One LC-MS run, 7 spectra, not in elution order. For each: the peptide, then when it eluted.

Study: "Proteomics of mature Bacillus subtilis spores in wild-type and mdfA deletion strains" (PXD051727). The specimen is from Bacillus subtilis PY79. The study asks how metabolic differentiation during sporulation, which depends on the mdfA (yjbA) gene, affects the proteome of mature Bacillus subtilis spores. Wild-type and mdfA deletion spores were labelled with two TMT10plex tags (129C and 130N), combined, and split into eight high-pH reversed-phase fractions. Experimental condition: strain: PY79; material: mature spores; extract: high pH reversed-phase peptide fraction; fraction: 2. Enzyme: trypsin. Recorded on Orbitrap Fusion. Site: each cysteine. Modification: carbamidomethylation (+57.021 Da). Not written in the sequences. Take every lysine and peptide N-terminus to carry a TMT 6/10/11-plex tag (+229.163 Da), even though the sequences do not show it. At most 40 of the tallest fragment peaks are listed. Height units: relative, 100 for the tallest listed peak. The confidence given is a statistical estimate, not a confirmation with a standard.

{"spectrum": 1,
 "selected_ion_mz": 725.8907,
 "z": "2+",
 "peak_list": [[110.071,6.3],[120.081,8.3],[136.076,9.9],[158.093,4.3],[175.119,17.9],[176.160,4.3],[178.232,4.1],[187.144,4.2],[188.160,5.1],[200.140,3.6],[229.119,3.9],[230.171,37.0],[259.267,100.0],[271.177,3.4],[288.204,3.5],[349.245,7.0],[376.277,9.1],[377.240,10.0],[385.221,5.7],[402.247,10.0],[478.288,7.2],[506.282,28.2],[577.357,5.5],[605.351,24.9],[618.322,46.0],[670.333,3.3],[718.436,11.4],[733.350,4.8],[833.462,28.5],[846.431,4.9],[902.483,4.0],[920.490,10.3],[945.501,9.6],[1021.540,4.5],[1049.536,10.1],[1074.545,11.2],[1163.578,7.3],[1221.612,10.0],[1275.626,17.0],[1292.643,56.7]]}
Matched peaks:
- y_1+ +R, 175.12
- y_2+ +L, 288.20
- y_3+ +N, 402.25
- y_5+ +SE, 618.32
- y_6+ +D, 733.35
- y_7+ +I, 846.43
- y_8+ +V, 945.50
- y_9+ +E, 1074.55
- b_1+ +F, 377.24
- b_2+ +E, 506.28
- b_3+ +V, 605.35
- b_4+ +I, 718.44
- b_5+ +D, 833.46
- b_6+ +S, 920.49
- b_7+ +E, 1049.54
- b_8+ +N, 1163.58
- y_1-NH3+, 158.09
- y_2-NH3+, 271.18
- y_3-NH3+, 385.22
- b_6-H2O+, 902.48
- a_1+, 349.25
- a_2+, 478.29
- a_3+, 577.36
- a_7+, 1021.54
- internal EV, 229.12
- Imm-F, 120.08
- intact tag, 230.17
Putative IDs:
1. FEVIDSENLR (confidence 0.99)
RT: 61.7 min

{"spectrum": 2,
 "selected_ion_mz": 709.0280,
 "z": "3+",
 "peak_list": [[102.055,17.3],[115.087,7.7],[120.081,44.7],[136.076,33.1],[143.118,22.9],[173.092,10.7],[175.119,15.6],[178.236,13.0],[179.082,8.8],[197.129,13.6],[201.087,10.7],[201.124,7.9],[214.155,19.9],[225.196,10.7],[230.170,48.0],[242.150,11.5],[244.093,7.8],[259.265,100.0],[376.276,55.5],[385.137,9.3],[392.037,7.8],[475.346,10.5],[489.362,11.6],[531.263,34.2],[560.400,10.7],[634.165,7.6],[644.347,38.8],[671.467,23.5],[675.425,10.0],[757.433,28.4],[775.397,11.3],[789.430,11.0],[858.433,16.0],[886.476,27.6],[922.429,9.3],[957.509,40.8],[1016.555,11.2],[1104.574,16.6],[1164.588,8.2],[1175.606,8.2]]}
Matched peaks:
- y_6+, 775.40
- y_7+ +M[Oxidation], 922.43
- b_3+ +EGD, 531.26
- b_4+ +I, 644.35
- b_5+ +L, 757.43
- b_6+ +E, 886.48
- b_7+ +A, 957.51
- b_8+ +F, 1104.57
- y_1-H2O+, 102.06
- y_7-CH4SO+, 858.43
- y_10-CH4SO+, 1175.61
- Imm-F, 120.08
- intact tag, 230.17
Putative IDs:
1. EGDILEAFVM[Oxidation]QEIERT (confidence 0.99)
RT: 107.0 min

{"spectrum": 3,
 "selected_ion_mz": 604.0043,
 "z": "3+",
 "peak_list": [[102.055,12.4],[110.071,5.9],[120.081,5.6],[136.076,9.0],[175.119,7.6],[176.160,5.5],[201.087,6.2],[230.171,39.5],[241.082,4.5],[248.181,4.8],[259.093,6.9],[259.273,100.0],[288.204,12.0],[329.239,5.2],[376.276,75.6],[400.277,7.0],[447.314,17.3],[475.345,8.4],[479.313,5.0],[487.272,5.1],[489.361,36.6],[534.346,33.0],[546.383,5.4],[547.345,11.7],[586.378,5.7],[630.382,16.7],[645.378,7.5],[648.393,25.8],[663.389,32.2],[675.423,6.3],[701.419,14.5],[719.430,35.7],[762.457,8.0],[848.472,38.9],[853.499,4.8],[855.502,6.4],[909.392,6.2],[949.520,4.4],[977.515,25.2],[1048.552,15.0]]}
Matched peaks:
- y_1+ +K, 376.28
- y_2+ +A, 447.31
- y_3+ +S, 534.35
- y_4+ +E, 663.39
- y_5+ +V, 762.46
- b_1+ +V, 329.24
- b_2+ +A, 400.28
- b_3+ +F, 547.35
- b_4+ +T, 648.39
- b_5+ +A, 719.43
- b_6+ +E, 848.47
- b_7+ +E, 977.52
- b_8+ +A, 1048.55
- y_4-H2O+, 645.38
- b_4-H2O+, 630.38
- b_5-H2O+, 701.42
- a_7+, 949.52
- internal AE, 201.09
- internal EE-H2O, 241.08
- internal EE, 259.09
- Imm-E, 102.06
- Imm-F, 120.08
- intact tag, 230.17
Putative IDs:
1. VAFTAEEAVESAK (confidence 0.99)
RT: 68.8 min

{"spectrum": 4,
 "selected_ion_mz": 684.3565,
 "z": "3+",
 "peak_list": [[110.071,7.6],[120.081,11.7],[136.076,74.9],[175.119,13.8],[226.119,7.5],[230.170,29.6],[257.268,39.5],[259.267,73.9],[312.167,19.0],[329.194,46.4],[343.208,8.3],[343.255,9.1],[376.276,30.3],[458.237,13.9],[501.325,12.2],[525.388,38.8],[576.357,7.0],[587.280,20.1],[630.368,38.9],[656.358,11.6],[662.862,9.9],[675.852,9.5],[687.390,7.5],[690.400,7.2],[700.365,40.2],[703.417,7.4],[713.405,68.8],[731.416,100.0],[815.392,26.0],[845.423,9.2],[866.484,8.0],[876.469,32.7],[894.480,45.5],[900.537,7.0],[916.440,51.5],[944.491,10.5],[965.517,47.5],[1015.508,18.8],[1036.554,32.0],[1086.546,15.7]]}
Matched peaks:
- y_1+ +R, 175.12
- y_3+ +PG, 329.19
- y_4+ +E, 458.24
- y_5+ +E, 587.28
- y_6+ +I, 700.37
- y_7+ +D, 815.39
- y_8+ +T, 916.44
- y_9+ +V, 1015.51
- y_10+ +A, 1086.55
- b_1+ +I, 343.26
- b_3+ +SA, 501.33
- b_4+ +E, 630.37
- b_5+ +T, 731.42
- b_6+ +Y, 894.48
- b_7+ +A, 965.52
- b_8+ +A, 1036.55
- y_3-NH3+, 312.17
- b_5-H2O+, 713.41
- b_6-H2O+, 876.47
- a_5+, 703.42
- a_6+, 866.48
- Imm-Y, 136.08
- intact tag, 230.17
Putative IDs:
1. ISAETYAAVTDIEEPGR (confidence 0.99)
RT: 71.0 min

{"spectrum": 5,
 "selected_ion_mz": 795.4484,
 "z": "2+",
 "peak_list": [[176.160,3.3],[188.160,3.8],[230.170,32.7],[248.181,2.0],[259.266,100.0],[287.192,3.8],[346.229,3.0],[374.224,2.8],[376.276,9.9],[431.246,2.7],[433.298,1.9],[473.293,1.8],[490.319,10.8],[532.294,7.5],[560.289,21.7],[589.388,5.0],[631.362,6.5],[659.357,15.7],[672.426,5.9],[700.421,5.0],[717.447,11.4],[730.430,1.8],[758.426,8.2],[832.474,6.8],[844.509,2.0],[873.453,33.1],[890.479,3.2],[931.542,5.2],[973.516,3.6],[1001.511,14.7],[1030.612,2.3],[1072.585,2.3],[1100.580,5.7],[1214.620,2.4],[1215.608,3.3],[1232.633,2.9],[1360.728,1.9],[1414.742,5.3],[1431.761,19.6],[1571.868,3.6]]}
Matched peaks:
- y_1+ +K, 376.28
- y_2+ +N, 490.32
- y_3+ +V, 589.39
- y_4+ +Q, 717.45
- y_5+ +D, 832.47
- y_6+ +V, 931.54
- y_7+ +V, 1030.61
- b_1+ +G, 287.19
- b_2+ +S, 374.22
- b_3+ +G, 431.25
- b_4+ +E, 560.29
- b_5+ +V, 659.36
- b_6+ +V, 758.43
- b_7+ +D, 873.45
- b_8+ +Q, 1001.51
- b_9+ +V, 1100.58
- b_10+ +N, 1214.62
- y_2-NH3+, 473.29
- y_4-NH3+, 700.42
- a_2+, 346.23
- a_4+, 532.29
- a_5+, 631.36
- a_6+, 730.43
- a_8+, 973.52
- a_9+, 1072.59
- intact tag, 230.17
Putative IDs:
1. GSGEVVDQVNK (confidence 0.99)
RT: 35.8 min

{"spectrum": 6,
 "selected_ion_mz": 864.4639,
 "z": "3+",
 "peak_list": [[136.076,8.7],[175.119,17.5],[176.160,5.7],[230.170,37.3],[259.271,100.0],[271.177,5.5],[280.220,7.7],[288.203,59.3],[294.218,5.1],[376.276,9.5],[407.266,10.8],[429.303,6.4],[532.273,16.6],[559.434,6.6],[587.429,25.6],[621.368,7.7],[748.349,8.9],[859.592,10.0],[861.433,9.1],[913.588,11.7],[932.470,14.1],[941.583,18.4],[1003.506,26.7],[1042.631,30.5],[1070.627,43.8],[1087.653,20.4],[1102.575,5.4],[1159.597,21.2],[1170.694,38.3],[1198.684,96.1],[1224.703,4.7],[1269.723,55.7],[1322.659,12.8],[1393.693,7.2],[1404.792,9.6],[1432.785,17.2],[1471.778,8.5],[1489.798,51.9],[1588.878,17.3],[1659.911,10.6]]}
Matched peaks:
- y_1+ +R, 175.12
- y_2+ +L, 288.20
- y_4+ +ED, 532.27
- y_6+ +TD, 748.35
- y_7+ +I, 861.43
- y_8+ +A, 932.47
- y_9+ +A, 1003.51
- y_10+ +V, 1102.58
- y_11+ +G, 1159.60
- y_12+ +Y, 1322.66
- y_13+ +A, 1393.69
- b_1+ +K, 587.43
- b_1++, 294.22
- b_3++ +PE, 407.27
- b_4+ +Q, 941.58
- b_5+ +E, 1070.63
- b_6+ +Q, 1198.68
- b_7+ +A, 1269.72
- b_8+ +Y, 1432.79
- b_9+ +G, 1489.80
- b_10+ +V, 1588.88
- b_11+ +A, 1659.91
- y_2-NH3+, 271.18
- a_1+, 559.43
- a_4+, 913.59
- a_5+, 1042.63
- a_6+, 1170.69
- a_8+, 1404.79
- Imm-Y, 136.08
- intact tag, 230.17
Putative IDs:
1. KPEQEQAYGVAAITDEDLR (confidence 0.99)
RT: 59.4 min

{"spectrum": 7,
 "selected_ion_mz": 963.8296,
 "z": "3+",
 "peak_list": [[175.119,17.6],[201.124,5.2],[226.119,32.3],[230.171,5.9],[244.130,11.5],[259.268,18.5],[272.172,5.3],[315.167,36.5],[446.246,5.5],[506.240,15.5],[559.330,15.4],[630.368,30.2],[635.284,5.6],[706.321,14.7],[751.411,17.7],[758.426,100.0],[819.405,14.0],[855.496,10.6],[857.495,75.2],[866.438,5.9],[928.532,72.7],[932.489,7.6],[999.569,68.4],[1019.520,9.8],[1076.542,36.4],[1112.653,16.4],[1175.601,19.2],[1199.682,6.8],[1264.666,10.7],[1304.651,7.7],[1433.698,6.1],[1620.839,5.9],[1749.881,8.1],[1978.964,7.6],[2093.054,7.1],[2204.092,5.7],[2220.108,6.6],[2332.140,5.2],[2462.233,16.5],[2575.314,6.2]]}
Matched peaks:
- y_1+ +R, 175.12
- y_4+ +AME, 506.24
- y_5+ +E, 635.28
- y_6+ +A, 706.32
- y_7+ +I, 819.41
- y_8+ +L, 932.49
- y_9+ +S, 1019.52
- y_10+ +G, 1076.54
- y_11+ +V, 1175.60
- y_12+ +E, 1304.65
- y_13+ +E, 1433.70
- b_2+ +ES, 446.25
- b_3+ +I, 559.33
- b_4+ +A, 630.37
- b_5+ +Q, 758.43
- b_6+ +V, 857.50
- b_7+ +A, 928.53
- b_8+ +A, 999.57
- b_9+ +I, 1112.65
- b_10+ +S, 1199.68
- internal SI, 201.12
- internal VGS-H2O, 226.12
- internal VGS, 244.13
- intact tag, 230.17
Putative IDs:
1. ESIAQVAAISAADEEVGSLIAEAMER (confidence 0.99)
RT: 113.1 min